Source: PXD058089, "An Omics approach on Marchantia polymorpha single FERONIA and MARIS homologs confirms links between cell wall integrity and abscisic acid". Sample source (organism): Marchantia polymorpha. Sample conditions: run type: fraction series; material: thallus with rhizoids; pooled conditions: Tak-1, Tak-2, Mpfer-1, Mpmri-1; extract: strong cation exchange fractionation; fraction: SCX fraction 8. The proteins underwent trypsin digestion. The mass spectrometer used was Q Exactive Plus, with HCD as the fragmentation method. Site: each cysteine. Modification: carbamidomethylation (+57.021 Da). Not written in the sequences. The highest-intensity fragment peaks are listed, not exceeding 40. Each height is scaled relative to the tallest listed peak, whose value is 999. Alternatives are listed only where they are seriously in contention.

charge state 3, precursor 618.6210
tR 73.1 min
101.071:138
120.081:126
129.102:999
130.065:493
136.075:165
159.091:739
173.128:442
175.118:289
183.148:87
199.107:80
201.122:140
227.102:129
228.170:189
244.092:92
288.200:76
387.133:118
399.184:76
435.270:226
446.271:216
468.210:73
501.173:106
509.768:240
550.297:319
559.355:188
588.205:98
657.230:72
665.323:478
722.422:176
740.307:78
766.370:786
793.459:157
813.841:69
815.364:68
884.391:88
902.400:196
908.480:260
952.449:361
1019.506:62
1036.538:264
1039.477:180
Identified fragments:
175.118,y1 +R
288.200,y2 +I
435.270,y3 +F
550.297,y4 +D
665.323,y5 +D
766.370,y6 +T
952.449,y7 +W
1039.477,y8 +S
813.841,y13^2
228.170,b2 +KV
815.364,b7
902.400,b8 +S
468.210,y7-NH3^2
399.184,b7-H2O^2
884.391,b8-H2O
199.107,PE-CO internal
227.102,PE internal
387.133,PEC internal
501.173,PECN internal
588.205,PECNS internal
120.081,F immonium
159.091,W immonium
Putative IDs:
* KVPECNSSWTDDFIR [0.99]
Mods: only the fixed ones
Molecular formula: C80H120N22O27S
Error: -0.1 ppm
Intensity explained: 53%
Cleavages seen: 9 of 14
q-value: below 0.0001
Neutral mass: 1852.841 Da
Likely co-fragmented peptide: SIQDAYISAIR/2 at m/z 618.83, with b2 201.122, y4 446.271, y5 559.355, y7 793.459, y8 908.480, y9 1036.538